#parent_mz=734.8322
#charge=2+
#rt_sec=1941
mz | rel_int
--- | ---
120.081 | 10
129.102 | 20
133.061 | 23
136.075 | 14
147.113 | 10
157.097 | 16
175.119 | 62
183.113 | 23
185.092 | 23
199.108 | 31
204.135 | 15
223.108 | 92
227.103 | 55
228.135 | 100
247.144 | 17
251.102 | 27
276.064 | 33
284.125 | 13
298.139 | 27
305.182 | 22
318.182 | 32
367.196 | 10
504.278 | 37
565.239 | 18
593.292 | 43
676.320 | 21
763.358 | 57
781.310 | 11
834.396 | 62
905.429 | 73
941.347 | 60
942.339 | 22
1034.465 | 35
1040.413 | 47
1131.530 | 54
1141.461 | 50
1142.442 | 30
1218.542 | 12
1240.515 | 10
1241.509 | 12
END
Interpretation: SYSPEAASGDLTDR
P(correct): 99%
Mods: none | Chemical formula: C60H93N17O26 | Intensity explained: 53% | Backbone bonds with an ion: 9 of 13 | From protein: UPF0597 protein TPE_1429 (TPE_1429, S6A8J2) | Precursor neutral mass: 1467.650 Da
Fragment matches: Y immonium at 136.08 | internal SP-CO at 157.10 | y1 at 175.12 | internal SP at 185.09 | internal PE-CO at 199.11 | a2 at 223.11 | internal PE at 227.10 | b2 at 251.10 | internal PEA at 298.14 | y4 at 504.28 | y6 at 676.32 | y7 at 763.36 | y8 at 834.40 | y9 at 905.43 | y10 at 1034.47 | y11 at 1131.53 | y12 at 1218.54

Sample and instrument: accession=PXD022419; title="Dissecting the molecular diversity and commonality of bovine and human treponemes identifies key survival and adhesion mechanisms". The sample: organism: Treponema pedis; material: cell pellet. Peptides were produced with trypsin as the protease. Analysis was carried out on Q Exactive.